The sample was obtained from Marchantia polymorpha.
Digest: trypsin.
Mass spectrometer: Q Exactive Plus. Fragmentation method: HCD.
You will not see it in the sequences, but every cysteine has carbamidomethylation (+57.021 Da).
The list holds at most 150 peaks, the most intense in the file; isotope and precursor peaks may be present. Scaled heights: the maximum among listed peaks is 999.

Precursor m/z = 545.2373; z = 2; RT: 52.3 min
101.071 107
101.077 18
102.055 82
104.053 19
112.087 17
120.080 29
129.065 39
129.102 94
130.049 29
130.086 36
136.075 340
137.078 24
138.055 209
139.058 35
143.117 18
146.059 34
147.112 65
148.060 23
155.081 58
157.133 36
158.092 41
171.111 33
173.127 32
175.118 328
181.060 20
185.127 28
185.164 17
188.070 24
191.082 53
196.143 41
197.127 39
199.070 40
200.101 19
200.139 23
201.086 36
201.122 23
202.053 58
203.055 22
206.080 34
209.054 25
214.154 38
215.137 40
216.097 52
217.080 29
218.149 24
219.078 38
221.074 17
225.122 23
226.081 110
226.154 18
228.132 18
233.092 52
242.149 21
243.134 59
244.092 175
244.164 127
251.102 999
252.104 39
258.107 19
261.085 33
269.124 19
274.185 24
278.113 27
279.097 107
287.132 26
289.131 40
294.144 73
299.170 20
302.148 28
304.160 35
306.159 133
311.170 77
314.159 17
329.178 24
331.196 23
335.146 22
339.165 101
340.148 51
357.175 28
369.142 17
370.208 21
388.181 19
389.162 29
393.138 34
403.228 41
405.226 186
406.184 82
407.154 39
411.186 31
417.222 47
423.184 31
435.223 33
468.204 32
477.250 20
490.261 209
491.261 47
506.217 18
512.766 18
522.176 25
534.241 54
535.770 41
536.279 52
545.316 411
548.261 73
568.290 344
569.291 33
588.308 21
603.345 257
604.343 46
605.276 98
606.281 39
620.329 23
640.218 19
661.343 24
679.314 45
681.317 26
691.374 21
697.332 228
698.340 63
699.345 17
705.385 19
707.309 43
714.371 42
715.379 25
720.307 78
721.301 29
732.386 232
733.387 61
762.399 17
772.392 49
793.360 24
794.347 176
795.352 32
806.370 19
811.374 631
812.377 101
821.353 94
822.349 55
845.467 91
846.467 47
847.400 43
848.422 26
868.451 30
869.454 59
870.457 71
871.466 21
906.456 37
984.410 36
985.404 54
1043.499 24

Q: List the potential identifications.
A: DYNEYVMR
Confidence in the match: firm

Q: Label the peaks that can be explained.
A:
175.118,y1
306.159,y2
405.226,y3
568.290,y4
697.332,y5
811.374,y6
279.097,b2
393.138,b3
522.176,b4
158.092,y1-NH3
289.131,y2-NH3
679.314,y5-H2O
793.360,y6-H2O
794.347,y6-NH3
261.085,b2-H2O
251.102,a2
216.097,internal NE-CO
226.081,internal NE-H2O
244.092,internal NE
278.113,internal YN
407.154,internal YNE
102.055,Imm-E
104.053,Imm-M
112.087,Imm-R-NH3
136.075,Imm-Y
137.078,Imm-Y 13C
252.104,a2 13C
569.291,y4 13C
698.340,y5 13C
699.345,y5 13C2
795.352,y6-NH3 13C
812.377,y6 13C

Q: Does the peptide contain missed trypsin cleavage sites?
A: No missed sites.

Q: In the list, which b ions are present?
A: b2, b3 and b4.

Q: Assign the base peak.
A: m/z 251.102 is a2: the first 2 residues (DY), charge 1+, minus CO.

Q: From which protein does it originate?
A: choline-phosphate cytidylyltransferase (AXG93_4492s1280, A0A176W5C8), residues 190 to 197 (other genes whose proteins hold it: 1).